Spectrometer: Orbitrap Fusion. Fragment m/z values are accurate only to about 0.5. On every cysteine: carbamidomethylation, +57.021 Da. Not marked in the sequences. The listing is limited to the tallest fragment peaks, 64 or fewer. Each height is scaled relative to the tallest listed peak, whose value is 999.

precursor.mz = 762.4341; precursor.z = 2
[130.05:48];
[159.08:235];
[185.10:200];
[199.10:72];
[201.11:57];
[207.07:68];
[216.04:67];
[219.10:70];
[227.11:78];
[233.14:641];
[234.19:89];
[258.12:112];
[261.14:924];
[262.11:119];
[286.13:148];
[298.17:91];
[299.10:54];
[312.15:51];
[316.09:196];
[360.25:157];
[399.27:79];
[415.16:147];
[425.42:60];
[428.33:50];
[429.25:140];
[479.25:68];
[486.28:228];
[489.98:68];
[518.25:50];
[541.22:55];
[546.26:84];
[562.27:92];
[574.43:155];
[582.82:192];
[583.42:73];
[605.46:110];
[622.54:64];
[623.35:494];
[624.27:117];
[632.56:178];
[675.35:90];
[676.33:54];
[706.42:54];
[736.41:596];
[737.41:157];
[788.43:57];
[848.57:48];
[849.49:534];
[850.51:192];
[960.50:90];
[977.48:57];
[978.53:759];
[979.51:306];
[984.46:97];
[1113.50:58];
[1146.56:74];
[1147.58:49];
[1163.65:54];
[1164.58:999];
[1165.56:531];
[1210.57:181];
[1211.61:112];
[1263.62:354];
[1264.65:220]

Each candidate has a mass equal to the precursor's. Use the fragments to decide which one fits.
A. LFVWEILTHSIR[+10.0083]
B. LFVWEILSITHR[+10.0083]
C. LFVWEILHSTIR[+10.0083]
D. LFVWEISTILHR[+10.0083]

C = LFVWEILHSTIR[+10.0083].

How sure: confident
Identified fragments:
- 1164.58: y9
- 261.14: b2
- 978.53: y8
- 233.14: a2
- 736.41: y6
- 849.49: y7
- 1165.56: y9 13C
- 623.35: y5
- 1263.62: y10
- 979.51: y8 13C
- 159.08: imm(W)
- 486.28: y4
- 1264.65: y10 13C
- 185.10: y1
- 582.82: y9++
- 850.51: y7 13C
- 632.56: y10++
- 360.25: b3
- 737.41: y6 13C
- 624.27: y5 13C
- 298.17: y2
- 960.50: y8-H2O
- 675.35: b5
- 546.26: b4
- 399.27: y3
- 1146.56: y9-H2O
- 489.98: y8++
- 425.42: y7++
- 788.43: b6
- 518.25: a4